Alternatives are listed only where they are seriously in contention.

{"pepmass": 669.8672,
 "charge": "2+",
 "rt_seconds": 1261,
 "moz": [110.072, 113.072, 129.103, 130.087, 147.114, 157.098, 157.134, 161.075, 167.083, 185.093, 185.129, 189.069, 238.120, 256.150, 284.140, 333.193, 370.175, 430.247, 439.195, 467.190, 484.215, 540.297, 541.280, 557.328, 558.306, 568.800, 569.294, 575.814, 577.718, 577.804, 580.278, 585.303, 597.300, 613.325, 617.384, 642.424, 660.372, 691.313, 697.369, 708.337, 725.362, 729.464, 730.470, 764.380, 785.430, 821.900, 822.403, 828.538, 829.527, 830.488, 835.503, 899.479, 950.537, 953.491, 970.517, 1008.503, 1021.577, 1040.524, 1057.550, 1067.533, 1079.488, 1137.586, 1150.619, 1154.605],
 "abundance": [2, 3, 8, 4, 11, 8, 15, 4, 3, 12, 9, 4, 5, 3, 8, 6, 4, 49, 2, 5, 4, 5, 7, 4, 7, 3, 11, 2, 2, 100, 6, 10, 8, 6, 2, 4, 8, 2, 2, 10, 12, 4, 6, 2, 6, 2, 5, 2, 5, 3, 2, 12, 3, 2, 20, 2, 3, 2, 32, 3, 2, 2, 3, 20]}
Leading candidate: LAPSANNIQPWK
Probability correct: 99%
Modifications: none; Chemical formula: C61H95N17O17; Share of listed intensity explained: 73%; Protein match: Nitroreductase family (DEACI_1603, A0A8S0X4P0); Location: 33-44; Taxon: Acididesulfobacillus acetoxydans; Observed mass: 1337.720 Da; Order not shown by the fragments: N7-I8
Marked peaks: y10++ at 577.804, y3 at 430.247, y9 at 1057.550, y8 at 970.517, y10 at 1154.605, a2 at 157.134, y7 at 899.479, internal PS at 185.093, y10-NH3++ at 569.294, y1 at 147.114, b2 at 185.129, internal PW at 284.140, internal PS-CO at 157.098, y1-H2O at 129.103, internal PSANNI at 597.300, y4-NH3 at 541.280, y4 at 558.306, y6 at 785.430, y11++ at 613.325, y2 at 333.193, y4-H2O at 540.297, internal PSANN at 484.215, internal PSAN at 370.175, y1-NH3 at 130.087, y10-H2O++ at 568.800, internal PS-H2O at 167.083, y9-NH3 at 1040.524, y8-NH3 at 953.491

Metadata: The sample under study is from Acididesulfobacillus acetoxydans. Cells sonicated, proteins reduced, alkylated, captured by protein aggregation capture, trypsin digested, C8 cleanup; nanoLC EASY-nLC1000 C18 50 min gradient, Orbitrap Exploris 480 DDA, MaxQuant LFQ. Conditions of this sample: strain: DSM 29876; material: cells; medium: anoxic basal medium with glycerol and yeast extract; time: mid-exponential phase; treatment: nitrate as electron acceptor (20 mM nitrate). The proteins were cleaved with trypsin. Peptides were fragmented with HCD and the spectra were recorded on Orbitrap Exploris 480.